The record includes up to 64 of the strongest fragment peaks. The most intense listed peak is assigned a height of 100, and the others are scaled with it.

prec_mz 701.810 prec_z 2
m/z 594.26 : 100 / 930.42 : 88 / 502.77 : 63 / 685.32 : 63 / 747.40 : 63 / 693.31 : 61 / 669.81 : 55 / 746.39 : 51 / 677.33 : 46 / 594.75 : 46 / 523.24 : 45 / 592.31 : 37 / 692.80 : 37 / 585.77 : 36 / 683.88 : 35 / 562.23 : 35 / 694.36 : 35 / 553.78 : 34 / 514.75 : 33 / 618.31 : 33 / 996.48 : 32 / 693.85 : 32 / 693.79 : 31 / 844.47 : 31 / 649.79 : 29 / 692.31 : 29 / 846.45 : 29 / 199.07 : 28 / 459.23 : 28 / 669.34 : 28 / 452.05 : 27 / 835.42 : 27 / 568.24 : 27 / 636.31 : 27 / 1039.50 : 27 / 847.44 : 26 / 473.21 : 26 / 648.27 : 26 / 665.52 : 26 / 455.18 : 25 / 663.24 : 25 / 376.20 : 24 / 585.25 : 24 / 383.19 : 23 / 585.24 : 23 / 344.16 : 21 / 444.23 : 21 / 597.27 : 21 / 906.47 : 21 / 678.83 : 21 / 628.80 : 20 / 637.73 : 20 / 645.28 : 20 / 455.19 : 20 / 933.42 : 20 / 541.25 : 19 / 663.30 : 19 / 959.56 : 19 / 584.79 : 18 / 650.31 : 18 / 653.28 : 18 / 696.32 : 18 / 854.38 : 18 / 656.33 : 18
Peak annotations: 376.20 (y3), 523.24 (y4), 636.31 (y5), 930.42 (y7), 594.26 (y9++), 344.16 (b3), 473.21 (b4), 618.31 (y5-H2O), 585.25 (y9-H2O++), 649.79 (y10-NH3++), 199.07 (b2-NH3), 455.19 (b4-H2O), 669.81 (p-CH4SO++), 692.80 (p-H2O++), 693.31 (p-NH3++)
What it could be:
1) SQQEFM[+15.9949]LM[+15.9949]NSR | 99%
Modifications: oxidation on M6 and oxidation on M8
Monoisotopic mass: 1401.6017 Da
Organism: Bos taurus
Neutral mass: 1401.605 Da
Order taken from the database: S1-Q2, F5-M6, N9-R11

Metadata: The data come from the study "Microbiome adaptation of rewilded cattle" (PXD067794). The sample analysed here came from Bos taurus. Sample conditions: material: feces; setting: rewilded free-ranging herd, forest and coastal foraging; extract: microbial cell protein, in-gel tryptic digest. The digestion used trypsin. Acquisition was done on timsTOF Pro.